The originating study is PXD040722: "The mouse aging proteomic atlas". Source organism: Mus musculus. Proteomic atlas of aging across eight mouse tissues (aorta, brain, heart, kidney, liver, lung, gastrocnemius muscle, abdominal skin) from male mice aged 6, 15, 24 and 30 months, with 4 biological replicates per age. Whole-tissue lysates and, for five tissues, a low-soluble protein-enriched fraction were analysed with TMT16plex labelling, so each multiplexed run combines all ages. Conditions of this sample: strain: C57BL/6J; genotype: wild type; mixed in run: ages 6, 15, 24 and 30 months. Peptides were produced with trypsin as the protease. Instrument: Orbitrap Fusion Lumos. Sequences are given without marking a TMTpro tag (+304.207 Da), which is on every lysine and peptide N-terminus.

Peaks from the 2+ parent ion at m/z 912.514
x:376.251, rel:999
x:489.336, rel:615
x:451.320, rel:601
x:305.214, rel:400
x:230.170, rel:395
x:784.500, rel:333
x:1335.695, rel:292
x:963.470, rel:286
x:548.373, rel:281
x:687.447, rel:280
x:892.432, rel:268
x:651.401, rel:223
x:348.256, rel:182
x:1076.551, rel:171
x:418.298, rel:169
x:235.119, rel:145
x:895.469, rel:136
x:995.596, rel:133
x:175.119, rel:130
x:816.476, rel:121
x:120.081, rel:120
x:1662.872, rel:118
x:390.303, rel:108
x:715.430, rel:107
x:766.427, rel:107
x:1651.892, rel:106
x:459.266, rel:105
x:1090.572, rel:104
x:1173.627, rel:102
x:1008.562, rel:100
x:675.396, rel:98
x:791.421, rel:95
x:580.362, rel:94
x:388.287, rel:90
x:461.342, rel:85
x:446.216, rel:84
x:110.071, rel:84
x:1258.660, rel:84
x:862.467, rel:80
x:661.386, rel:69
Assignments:
451.320 y1 +K
580.362 y2 +E
651.401 y3 +A
766.427 y4 +D
895.469 y5 +E
1008.562 y6 +I
1335.695 y9 +PET
376.251 b1 +A
489.336 b2 +L
715.430 b4 +PE
816.476 b5 +T
1173.627 b8 +IED
348.256 a1
461.342 a2
305.214 intact tag
Peptide call: ALPETIEDAEK
Estimated probability: 0.99
Modifications: only the fixed ones | Calculated mass: 1823.0173 Da | Explained intensity: 51% | Bonds covered: 9 of 10 | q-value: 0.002 | Protein match: Solute carrier family 22 member 2 (Slc22a2, O70577) | Taxon: Mus musculus | Measured neutral mass: 1823.013 Da | Residues the ladder does not order: P3-E4